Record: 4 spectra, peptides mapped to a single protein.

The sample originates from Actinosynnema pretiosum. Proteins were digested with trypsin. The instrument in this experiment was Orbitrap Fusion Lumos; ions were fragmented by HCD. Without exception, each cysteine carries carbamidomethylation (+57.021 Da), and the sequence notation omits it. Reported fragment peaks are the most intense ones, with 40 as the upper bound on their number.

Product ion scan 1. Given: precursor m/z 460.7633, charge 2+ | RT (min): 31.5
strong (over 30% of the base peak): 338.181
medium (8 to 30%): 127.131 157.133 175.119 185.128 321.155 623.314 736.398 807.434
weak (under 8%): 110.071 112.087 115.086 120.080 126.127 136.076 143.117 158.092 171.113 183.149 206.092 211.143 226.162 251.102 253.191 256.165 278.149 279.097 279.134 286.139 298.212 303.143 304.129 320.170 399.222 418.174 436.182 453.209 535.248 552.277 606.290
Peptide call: LALAVDYR (confidence 0.99)
Fragment ions: 175.12 -> y1 +R, 338.18 -> y2 +Y, 453.21 -> y3 +D, 552.28 -> y4 +V, 623.31 -> y5 +A, 736.40 -> y6 +L, 807.43 -> y7 +A, 185.13 -> b2 +LA, 298.21 -> b3 +L, 158.09 -> y1-NH3, 320.17 -> y2-H2O, 321.16 -> y2-NH3, 436.18 -> y3-NH3, 535.25 -> y4-NH3, 606.29 -> y5-NH3, 157.13 -> a2, 143.12 -> int(AV-CO), 171.11 -> int(AV), 251.10 -> int(DY-CO), 256.17 -> int(ALA), 279.10 -> int(DY), 286.14 -> int(AVD), 399.22 -> int(LAVD), 112.09 -> Imm-R-NH3, 136.08 -> Imm-Y

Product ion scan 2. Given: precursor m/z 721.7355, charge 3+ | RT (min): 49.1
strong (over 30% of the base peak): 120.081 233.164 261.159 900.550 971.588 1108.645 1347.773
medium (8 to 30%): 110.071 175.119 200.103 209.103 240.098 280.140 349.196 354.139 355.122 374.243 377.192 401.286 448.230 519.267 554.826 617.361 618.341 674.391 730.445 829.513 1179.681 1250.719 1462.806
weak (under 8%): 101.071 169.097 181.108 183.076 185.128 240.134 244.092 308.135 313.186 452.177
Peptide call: IFLAQQDPAAHAAVISELLR (confidence 0.99)
Fragment ions: 175.12 -> y1 +R, 401.29 -> y3 +LL, 617.36 -> y5 +SE, 730.45 -> y6 +I, 829.51 -> y7 +V, 900.55 -> y8 +A, 971.59 -> y9 +A, 1108.65 -> y10 +H, 554.83 -> y10(2+), 1179.68 -> y11 +A, 1250.72 -> y12 +A, 1347.77 -> y13 +P, 674.39 -> y13(2+), 1462.81 -> y14 +D, 261.16 -> b2 +IF, 374.24 -> b3 +L, 233.16 -> a2, 169.10 -> int(PA), 181.11 -> int(AH-CO), 185.13 -> int(LA), 200.10 -> int(AQ), 209.10 -> int(AH), 240.13 -> int(PAA), 244.09 -> int(QD), 280.14 -> int(AAH), 313.19 -> int(LAQ), 377.19 -> int(PAAH), 448.23 -> int(PAAHA), 519.27 -> int(PAAHAA), 101.07 -> Imm-Q, 110.07 -> Imm-H, 120.08 -> Imm-F

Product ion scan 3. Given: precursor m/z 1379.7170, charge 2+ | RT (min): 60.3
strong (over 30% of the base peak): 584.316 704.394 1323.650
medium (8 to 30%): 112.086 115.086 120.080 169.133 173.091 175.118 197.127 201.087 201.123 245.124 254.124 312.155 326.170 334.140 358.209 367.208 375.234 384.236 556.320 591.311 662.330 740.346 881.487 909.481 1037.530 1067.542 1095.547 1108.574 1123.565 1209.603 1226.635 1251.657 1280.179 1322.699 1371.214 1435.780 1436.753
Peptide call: AELGGRPVEGELDLLTAFADLSELSR (confidence 0.99)
Fragment ions: 175.12 -> y1 +R, 375.23 -> y3 +LS, 591.31 -> y5 +SE, 704.39 -> y6 +L, 1037.53 -> y9 +FAD, 1108.57 -> y10 +A, 1209.60 -> y11 +T, 1322.70 -> y12 +L, 1435.78 -> y13 +L, 201.09 -> b2 +AE, 584.32 -> b6, 909.48 -> b9 +PVE, 1095.55 -> b11 +GE, 1323.65 -> b13 +LD, 662.33 -> b13(2+), 1436.75 -> b14 +L, 245.12 -> y2-NH3, 358.21 -> y3-NH3, 173.09 -> a2, 556.32 -> a6, 881.49 -> a9, 1371.21 -> precursor-NH3(2+), 169.13 -> int(PV-CO), 197.13 -> int(PV), 201.12 -> int(LS), 326.17 -> int(PVE), 334.14 -> int(FAD), 384.24 -> int(LGGR), 112.09 -> Imm-R-NH3, 120.08 -> Imm-F

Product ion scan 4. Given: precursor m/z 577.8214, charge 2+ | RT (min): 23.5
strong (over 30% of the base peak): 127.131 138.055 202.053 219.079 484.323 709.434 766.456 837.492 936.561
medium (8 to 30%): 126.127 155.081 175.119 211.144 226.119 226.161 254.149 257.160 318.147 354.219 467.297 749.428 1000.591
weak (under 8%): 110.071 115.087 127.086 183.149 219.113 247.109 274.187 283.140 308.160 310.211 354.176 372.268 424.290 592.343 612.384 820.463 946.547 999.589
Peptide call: AM[Oxidation]VAGPQPLVR (confidence 0.99)
Fragment ions: 175.12 -> y1 +R, 274.19 -> y2 +V, 484.32 -> y4 +PL, 612.38 -> y5 +Q, 709.43 -> y6 +P, 766.46 -> y7 +G, 837.49 -> y8 +A, 936.56 -> y9 +V, 219.08 -> b2 +AM[Oxidation], 318.15 -> b3 +V, 257.16 -> y2-NH3, 467.30 -> y4-NH3, 749.43 -> y7-NH3, 820.46 -> y8-NH3, 155.08 -> b2-CH4SO, 254.15 -> b3-CH4SO, 183.15 -> int(PL-CO), 211.14 -> int(PL), 226.12 -> int(PQ), 247.11 -> int(M[Oxidation]V), 283.14 -> int(GPQ), 310.21 -> int(PLV), 354.18 -> int(AGPQ)

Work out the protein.
biotin carboxylase (KCV87_34620, A0AA45R489).